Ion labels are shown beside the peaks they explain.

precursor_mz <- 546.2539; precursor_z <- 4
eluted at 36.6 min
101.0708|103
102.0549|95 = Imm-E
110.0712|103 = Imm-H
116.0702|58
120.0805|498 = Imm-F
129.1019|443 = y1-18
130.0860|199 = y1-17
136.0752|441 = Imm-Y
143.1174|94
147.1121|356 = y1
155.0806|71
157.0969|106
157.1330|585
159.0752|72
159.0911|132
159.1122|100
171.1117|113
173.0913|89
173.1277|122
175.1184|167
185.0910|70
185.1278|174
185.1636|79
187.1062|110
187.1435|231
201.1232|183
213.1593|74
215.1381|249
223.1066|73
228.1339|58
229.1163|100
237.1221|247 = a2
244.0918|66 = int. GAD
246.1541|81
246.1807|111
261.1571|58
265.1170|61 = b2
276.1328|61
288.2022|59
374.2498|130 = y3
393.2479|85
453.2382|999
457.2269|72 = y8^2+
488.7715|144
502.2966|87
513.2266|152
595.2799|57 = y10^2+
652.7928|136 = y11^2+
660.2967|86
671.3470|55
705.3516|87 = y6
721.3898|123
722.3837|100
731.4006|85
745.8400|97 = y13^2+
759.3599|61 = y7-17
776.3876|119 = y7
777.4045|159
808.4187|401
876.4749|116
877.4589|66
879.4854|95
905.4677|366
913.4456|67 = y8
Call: TYGADLASVDFQ[Deamidated]HASEDARK - 0.85
Calculated monoisotopic mass: 2180.9974 Da; Explained intensity: 33%; Cleavages seen: 9 of 19; From protein: Leukocyte elastase inhibitor (SERPINB1, P30740); Residues: 111-130; Measured neutral mass: 2180.986 Da

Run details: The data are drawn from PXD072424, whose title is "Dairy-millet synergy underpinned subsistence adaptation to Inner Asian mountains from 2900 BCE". Species: Homo sapiens. The sample: material: dental calculus; extract: EDTA demineralization, FASP tryptic digest. Protein cleavage by trypsin. The measurements were made on Q Exactive HF.